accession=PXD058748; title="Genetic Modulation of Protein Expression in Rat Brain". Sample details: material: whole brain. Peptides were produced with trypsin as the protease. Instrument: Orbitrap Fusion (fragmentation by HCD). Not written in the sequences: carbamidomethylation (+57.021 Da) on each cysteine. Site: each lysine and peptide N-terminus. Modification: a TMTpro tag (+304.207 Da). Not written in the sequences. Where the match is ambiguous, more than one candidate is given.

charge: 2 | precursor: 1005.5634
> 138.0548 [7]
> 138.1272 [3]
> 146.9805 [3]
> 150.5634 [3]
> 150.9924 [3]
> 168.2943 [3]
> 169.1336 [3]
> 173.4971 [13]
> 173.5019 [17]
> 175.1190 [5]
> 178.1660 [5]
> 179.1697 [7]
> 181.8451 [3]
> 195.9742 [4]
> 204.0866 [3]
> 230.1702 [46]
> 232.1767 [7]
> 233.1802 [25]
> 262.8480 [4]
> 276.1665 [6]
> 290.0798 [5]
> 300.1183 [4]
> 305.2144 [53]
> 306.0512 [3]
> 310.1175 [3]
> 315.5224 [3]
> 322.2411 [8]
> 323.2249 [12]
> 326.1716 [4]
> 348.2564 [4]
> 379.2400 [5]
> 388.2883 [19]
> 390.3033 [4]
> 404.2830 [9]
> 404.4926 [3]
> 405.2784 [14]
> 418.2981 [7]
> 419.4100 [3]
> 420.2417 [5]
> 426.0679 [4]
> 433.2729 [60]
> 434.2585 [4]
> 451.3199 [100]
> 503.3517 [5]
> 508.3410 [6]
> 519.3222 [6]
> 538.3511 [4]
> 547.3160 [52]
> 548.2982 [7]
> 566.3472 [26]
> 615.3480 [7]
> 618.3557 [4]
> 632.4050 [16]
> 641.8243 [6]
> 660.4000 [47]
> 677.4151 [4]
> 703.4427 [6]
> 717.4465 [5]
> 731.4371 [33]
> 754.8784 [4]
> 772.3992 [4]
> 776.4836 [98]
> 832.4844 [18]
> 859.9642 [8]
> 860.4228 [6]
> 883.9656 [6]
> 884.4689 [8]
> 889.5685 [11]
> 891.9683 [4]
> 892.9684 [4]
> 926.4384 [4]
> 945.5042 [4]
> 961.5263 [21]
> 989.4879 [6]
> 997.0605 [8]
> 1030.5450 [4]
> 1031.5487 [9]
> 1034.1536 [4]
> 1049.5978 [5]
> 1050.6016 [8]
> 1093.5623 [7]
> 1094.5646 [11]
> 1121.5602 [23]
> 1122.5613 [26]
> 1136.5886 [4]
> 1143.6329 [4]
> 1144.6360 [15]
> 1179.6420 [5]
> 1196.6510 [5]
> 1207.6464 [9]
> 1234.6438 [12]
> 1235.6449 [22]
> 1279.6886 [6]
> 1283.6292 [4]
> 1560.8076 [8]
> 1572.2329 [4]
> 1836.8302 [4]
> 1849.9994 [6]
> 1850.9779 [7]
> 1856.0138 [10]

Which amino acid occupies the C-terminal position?
Lysine, symbol K.

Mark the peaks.
290.0798 int EC; 305.2144 cleaved tag; 326.1716 int PLD; 405.2784 a1; 433.2729 b1; 451.3199 y1; 519.3222 a2; 547.3160 b2; 566.3472 y2; 632.4050 a3; 660.4000 b3; 703.4427 a4; 731.4371 b4; 776.4836 y4; 832.4844 b5; 889.5685 y5; 961.5263 b6; 1049.5978 y6; 1093.5623 a7; 1121.5602 b7; 1122.5613 b7 isotope; 1234.6438 b8; 1279.6886 y8

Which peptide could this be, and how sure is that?
QNLATECLPLDK
Confidence in the match: 0.99

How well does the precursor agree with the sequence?
The computed m/z is 1005.5629; the error is therefore +0.5 ppm.

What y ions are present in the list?
y1, y2, y4, y5, y6 and y8.

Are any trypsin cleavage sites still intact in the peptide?
None were missed.

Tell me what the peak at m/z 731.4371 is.
m/z 731.4371 is assigned as b4, that is, the first 4 residues (QNLA), charge 1+.